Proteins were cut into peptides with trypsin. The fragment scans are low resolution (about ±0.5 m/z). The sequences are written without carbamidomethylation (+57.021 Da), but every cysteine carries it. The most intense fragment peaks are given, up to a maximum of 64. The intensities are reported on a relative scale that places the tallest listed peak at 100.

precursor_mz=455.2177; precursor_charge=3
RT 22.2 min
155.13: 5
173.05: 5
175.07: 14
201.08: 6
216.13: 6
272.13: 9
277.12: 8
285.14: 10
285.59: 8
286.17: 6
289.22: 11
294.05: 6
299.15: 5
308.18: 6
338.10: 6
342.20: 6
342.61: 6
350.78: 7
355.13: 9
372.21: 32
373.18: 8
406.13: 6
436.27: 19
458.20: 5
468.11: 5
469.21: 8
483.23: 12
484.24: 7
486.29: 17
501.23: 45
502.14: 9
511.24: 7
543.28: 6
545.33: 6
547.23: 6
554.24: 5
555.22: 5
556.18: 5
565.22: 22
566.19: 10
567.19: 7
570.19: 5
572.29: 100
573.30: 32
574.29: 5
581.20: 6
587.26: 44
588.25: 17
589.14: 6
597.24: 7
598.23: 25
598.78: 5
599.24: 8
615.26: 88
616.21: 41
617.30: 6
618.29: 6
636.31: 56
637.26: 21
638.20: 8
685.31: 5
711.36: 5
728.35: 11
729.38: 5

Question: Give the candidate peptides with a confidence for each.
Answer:
1. NTRNEIAEM(+15.99)NR (99%)

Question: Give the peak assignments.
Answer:
y1+: 175.07
b2+: 216.13
y2-NH3+: 272.13
y2+: 289.22
b5++: 308.18
b3-NH3+: 355.13
b3+: 372.21
b3+ iso1: 373.18
y3+: 436.27
b4-NH3+: 469.21
b4+: 486.29
y4-H2O+: 547.23
y4+: 565.22
y4+ iso1: 566.19
b5-H2O+: 597.24
b5-NH3+: 598.23
b5+: 615.26
b5+ iso1: 616.21
y5+: 636.31
y5+ iso1: 637.26
b6+: 728.35
b6+ iso1: 729.38

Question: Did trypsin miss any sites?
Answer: 1 skipped, after R3.